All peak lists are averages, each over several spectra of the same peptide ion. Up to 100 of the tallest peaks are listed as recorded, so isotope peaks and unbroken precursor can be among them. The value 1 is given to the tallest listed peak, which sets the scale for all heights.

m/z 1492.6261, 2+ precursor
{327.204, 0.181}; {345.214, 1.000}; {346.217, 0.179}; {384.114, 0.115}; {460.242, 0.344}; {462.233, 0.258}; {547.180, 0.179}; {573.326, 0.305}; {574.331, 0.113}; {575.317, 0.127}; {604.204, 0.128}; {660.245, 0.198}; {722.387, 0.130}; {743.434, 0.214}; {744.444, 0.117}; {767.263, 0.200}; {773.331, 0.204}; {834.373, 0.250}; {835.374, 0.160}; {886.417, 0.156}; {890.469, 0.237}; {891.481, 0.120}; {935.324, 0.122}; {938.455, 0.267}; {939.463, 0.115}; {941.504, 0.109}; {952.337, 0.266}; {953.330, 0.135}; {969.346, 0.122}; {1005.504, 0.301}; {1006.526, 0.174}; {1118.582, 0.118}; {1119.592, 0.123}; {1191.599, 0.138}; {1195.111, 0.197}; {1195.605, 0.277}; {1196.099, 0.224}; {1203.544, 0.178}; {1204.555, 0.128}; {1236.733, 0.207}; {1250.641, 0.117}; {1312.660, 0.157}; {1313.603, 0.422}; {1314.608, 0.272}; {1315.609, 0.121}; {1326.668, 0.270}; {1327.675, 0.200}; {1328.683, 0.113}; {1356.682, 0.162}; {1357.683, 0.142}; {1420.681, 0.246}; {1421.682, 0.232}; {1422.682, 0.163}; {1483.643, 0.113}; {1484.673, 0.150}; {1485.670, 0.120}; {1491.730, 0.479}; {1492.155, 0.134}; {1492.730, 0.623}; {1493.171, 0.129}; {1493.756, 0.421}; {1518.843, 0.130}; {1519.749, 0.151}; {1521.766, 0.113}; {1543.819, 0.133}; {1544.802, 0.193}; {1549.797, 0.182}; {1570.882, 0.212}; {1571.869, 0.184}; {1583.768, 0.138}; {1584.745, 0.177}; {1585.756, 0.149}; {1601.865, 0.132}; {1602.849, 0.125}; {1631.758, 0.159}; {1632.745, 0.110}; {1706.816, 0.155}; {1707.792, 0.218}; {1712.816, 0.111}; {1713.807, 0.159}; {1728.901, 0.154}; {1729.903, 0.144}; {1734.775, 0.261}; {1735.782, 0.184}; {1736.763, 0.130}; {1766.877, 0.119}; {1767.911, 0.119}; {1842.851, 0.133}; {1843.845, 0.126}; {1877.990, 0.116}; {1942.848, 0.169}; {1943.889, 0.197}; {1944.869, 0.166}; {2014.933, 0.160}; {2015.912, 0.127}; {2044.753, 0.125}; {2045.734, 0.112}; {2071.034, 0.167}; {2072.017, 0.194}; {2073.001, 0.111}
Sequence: GGDGNYGYN[Deamidated]AATEEYGN[Deamidated]MIDM[Oxidation]GILDPTK (prob. 90%) / GGDGN[Deamidated]YGYNAATEEYGN[Deamidated]MIDM[Oxidation]GILDPTK (prob. 5%)
The fragments leave the site open.
Calculated monoisotopic mass: 2983.2376 Da
Backbone bonds with an ion: 12 of 27
Order not fixed by the main ion series: G1-A10, Y15-M18, G22-I23, P26-K28
Assigned peaks, taking the likeliest candidate: y3-H2O+ (327.204) | y3+ (345.214) | y3+ M+1 (346.217) | b5-NH3+ (384.114) | y4+ (460.242) | b6-NH3+ (547.180) | y5+ (573.326) | y5+ M+1 (574.331) | b7-NH3+ (604.204) | y7+ (743.434) | y7+ M+1 (744.444) | b8-NH3+ (767.263) | y8+ (890.469) | y8+ M+1 (891.481) | y9-CH4SO+ (941.504) | b10-H2O+ (952.337) | b10-H2O+ M+1 (953.330) | y9+ (1005.504) | y10+ (1118.582) | y10+ M+1 (1119.592) | y13-CH4SO+ (1357.683) | parent-H2O++ (1483.643) | y14+ (1584.745) | y14+ M+1 (1585.756) | y15+ (1713.807) | y16+ (1842.851) | y16+ M+1 (1843.845) | y17+ (1943.889) | y17+ M+1 (1944.869) | y18+ (2014.933) | y18+ M+1 (2015.912)

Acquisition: Sample from Escherichia coli. These are HCD spectra.